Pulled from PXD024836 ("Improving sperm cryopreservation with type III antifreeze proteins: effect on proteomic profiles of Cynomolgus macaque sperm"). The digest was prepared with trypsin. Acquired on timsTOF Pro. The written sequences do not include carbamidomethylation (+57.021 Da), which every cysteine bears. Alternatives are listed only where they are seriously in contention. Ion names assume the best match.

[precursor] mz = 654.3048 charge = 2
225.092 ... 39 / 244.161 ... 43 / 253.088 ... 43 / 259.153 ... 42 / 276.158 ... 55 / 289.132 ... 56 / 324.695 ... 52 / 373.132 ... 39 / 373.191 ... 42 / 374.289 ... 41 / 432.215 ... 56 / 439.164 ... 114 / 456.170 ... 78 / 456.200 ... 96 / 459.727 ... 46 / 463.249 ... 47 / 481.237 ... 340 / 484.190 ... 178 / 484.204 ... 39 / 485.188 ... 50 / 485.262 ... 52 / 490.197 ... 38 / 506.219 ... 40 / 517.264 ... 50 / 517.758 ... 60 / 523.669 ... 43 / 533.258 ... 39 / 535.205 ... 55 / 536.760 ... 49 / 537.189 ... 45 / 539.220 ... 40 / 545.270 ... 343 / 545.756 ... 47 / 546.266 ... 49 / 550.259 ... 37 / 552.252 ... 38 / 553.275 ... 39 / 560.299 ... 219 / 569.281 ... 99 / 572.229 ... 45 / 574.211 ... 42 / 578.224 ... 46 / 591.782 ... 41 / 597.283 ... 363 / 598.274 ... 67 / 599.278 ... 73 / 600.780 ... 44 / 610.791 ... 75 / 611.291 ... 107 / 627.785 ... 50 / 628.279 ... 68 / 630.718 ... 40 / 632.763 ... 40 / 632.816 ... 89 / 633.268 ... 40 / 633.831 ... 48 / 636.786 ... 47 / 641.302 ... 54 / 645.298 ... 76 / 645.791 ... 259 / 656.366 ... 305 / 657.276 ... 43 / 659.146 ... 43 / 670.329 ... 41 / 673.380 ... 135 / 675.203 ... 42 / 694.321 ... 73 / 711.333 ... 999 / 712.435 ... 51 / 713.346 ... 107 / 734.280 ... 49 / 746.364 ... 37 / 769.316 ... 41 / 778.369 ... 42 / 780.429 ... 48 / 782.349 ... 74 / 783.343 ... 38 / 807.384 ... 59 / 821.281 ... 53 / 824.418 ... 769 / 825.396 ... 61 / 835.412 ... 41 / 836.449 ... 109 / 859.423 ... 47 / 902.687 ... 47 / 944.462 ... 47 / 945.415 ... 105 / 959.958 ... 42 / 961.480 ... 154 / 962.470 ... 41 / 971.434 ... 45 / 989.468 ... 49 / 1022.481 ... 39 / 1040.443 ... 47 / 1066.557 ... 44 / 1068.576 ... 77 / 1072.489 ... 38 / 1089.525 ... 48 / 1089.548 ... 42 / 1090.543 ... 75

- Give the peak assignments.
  {"y7": 824.418, "y8 +H": 961.480, "y8++": 481.237, "y10 +GA": 1089.548, "y10++": 545.270, "y11++ +M": 610.791, "b5": 484.190, "b6 +L": 597.283, "b7 +N": 711.333, "b8 +A": 782.349, "b9 +Y": 945.415, "y6-NH3": 694.321, "y7-NH3": 807.384, "y8-NH3": 944.462, "y10-NH3": 1072.489, "y10-NH3++": 536.760, "a5": 456.200, "a6": 569.281, "prec-H2O++": 645.298, "prec-NH3++": 645.791, "y11++ 13C": 611.291}

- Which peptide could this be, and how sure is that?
  SMGAHLNAYSTR, secure

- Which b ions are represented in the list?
  b5, b6, b7, b8 and b9.

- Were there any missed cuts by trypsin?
  None.

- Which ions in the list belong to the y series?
  y7, y8, y10 and y11.

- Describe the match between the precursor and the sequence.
  Computed m/z 654.3117, giving -10.5 ppm error.